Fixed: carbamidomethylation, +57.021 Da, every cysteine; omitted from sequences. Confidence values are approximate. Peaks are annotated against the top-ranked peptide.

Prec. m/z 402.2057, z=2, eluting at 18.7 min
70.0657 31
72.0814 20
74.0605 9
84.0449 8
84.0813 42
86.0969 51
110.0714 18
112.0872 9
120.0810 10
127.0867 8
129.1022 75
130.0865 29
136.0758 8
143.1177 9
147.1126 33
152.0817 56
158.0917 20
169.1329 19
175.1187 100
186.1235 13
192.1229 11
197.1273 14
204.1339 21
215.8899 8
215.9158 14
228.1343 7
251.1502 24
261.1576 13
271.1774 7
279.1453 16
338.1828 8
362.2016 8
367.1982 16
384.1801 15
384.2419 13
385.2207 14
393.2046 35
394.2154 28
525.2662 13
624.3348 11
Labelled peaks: y1 at 147.1126, y2 at 204.1339, y3 at 261.1576, y4 at 362.2016, y5 at 525.2662, y6 at 624.3348, b2 at 279.1453, y1-H2O at 129.1022, y1-NH3 at 130.0865, y2-H2O at 186.1235, a1 at 152.0817, a2 at 251.1502, parent-H2O(2+) at 393.2046, imm. V at 72.0814, imm. T at 74.0605, imm. K-NH3 at 84.0813, imm. H at 110.0714, imm. Y at 136.0758
Sequences that fit:
* (+42.01)-HVYTGGK - highly likely, 90%
Modified residues: acetylation on the N-terminus
Calculated mass: 802.3974 Da
Intensity explained: 52%
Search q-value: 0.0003
Measured neutral mass: 802.397 Da
Order taken from the database: none

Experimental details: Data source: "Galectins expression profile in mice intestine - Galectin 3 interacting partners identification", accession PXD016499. The sample analysed here came from Mus musculus. Experimental condition: strain: C57BL/6; material: jejunum enterocytes. Proteins were cut into peptides with trypsin. Fragmented using HCD.